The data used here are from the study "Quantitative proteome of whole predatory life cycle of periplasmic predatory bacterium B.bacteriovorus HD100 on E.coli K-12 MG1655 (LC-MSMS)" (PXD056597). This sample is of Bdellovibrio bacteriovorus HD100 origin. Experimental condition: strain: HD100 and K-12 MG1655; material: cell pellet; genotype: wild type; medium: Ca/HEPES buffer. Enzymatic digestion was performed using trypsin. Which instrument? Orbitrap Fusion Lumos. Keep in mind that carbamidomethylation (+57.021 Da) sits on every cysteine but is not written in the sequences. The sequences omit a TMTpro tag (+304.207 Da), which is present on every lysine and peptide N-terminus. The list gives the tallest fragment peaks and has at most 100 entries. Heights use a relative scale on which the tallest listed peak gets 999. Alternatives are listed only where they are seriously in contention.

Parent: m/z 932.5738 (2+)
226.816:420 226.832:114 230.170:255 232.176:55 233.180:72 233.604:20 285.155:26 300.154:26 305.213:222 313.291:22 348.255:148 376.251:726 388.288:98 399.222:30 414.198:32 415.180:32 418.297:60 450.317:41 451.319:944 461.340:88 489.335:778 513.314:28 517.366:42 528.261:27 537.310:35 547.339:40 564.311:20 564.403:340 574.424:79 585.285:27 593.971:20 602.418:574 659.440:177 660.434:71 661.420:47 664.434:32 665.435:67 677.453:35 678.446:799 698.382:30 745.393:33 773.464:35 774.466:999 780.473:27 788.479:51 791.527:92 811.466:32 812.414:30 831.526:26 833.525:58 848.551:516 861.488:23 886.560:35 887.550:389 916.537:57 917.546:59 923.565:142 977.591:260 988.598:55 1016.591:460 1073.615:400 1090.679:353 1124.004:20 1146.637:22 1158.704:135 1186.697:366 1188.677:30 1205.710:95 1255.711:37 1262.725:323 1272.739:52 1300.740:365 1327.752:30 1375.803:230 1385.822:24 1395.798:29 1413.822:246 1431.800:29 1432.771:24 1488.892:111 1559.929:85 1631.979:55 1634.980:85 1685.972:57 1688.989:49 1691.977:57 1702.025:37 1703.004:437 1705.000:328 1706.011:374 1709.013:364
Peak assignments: 451.319 [y1 +K], 564.403 [y2 +I], 678.446 [y3 +N], 791.527 [y4 +I], 848.551 [y5 +G], 977.591 [y6 +E], 1090.679 [y7 +I], 1205.710 [y8 +D], 1262.725 [y9 +G], 1375.803 [y10 +L], 1488.892 [y11 +L], 376.251 [b1 +A], 489.335 [b2 +L], 602.418 [b3 +L], 659.440 [b4 +G], 774.466 [b5 +D], 887.550 [b6 +I], 1016.591 [b7 +E], 1073.615 [b8 +G], 1186.697 [b9 +I], 1300.740 [b10 +N], 1413.822 [b11 +I], 660.434 [y3-H2O], 661.420 [y3-NH3], 831.526 [y5-NH3], 1188.677 [y8-NH3], 348.255 [a1], 461.340 [a2], 574.424 [a3], 988.598 [a7], 1158.704 [a9], 1272.739 [a10], 1385.822 [a11], 923.565 [p-H2O²⁺], 285.155 [int GIN], 300.154 [int IEG], 399.222 [int LLGD], 414.198 [int EGIN], 415.180 [int GDIE], 305.213 [cleaved tag]
Candidate peptides: {"ALLGDIEGINIK": 0.99}
Mods: only the fixed ones; Theoretical neutral mass: 1863.1326 Da; Matched intensity: 72%; Bonds covered: 11 of 11; Protein match: Putative pilus assembly transmembrane protein (PilQ, Q6MRH2); Protein positions: 132-143; Taxon: Bdellovibrio bacteriovorus; Order taken from the database: none